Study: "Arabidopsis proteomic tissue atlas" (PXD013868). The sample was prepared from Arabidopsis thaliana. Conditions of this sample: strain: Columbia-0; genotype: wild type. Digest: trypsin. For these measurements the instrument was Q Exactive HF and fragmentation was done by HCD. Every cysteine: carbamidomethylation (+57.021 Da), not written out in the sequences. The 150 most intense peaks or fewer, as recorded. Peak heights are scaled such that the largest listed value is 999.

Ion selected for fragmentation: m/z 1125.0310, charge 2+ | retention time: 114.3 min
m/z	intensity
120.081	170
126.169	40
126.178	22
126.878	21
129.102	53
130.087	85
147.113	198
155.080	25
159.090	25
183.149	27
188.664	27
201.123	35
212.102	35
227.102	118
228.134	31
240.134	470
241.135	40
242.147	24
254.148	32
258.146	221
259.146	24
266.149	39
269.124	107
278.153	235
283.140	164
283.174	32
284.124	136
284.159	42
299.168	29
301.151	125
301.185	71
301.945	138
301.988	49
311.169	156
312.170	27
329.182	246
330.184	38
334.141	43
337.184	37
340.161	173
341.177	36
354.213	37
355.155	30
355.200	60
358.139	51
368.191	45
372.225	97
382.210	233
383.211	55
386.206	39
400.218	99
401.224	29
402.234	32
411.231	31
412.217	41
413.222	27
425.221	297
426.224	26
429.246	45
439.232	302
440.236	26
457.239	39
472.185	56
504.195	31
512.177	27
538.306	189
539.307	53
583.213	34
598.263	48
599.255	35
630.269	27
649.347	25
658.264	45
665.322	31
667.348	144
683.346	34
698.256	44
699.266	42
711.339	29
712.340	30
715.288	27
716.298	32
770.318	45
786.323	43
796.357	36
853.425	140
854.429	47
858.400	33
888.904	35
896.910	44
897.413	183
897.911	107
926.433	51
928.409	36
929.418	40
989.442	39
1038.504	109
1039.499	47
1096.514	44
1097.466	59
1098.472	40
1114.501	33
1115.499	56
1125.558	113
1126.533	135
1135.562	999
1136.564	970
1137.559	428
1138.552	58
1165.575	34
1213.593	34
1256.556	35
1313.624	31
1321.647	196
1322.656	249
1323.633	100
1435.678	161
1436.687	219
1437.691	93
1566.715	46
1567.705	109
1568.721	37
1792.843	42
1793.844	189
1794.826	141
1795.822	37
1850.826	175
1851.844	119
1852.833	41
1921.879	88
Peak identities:
ion	m/z
y1 +K	147.113
y2 +M	278.153
y3 +F	425.221
y4 +L	538.306
y5 +E	667.348
y6 +W	853.425
y8 +GQ	1038.504
y9 +P	1135.562
y10 +W	1321.647
y11 +N	1435.678
y12 +M	1566.715
y14 +PE	1792.843
y14^2	896.910
y19^2	1096.514
b3 +GTV	258.146
b4 +A	329.182
b5 +A	400.218
b6 +G	457.239
b8 +PE	683.346
b10 +MN	928.409
b11 +W	1114.501
y1-H2O	129.102
y1-NH3	130.087
y5-H2O	649.347
b3-H2O	240.134
b4-H2O	311.169
b5-H2O	382.210
b6-H2O	439.232
b8-H2O	665.322
b9-H2O	796.357
b11-NH3	1097.466
a4	301.185
a5	372.225
a6	429.246
int(GP)	155.080
int(TV)	201.123
int(PE)	227.102
int(PGQ)	283.140
int(GPE)	284.124
int(PEMN)	472.185
int(PGQWE)	598.263
int(PEMNW)	658.264
imm. F	120.081
imm. W	159.090
b3-H2O iso1	241.135
b4-H2O iso1	312.170
b4 iso1	330.184
b5-H2O iso1	383.211
b5 iso1	401.224
y3 iso1	426.224
b6-H2O iso1	440.236
y4 iso1	539.307
y6 iso1	854.429
b10 iso1	929.418
y8 iso1	1039.499
b11-NH3 iso1	1098.472
y9 iso1	1136.564
y9 iso2	1137.559
y10 iso1	1322.656
y11 iso1	1436.687
y11 iso2	1437.691
Candidates:
1. GTVAAGPEMNWPGQWELFMK (confident, 99%)
Theoretical neutral mass: 2248.0445 Da
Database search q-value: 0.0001
Precursor neutral mass: 2248.047 Da
Order not fixed by the main ion series: T2-V3, P7-E8, G13-Q14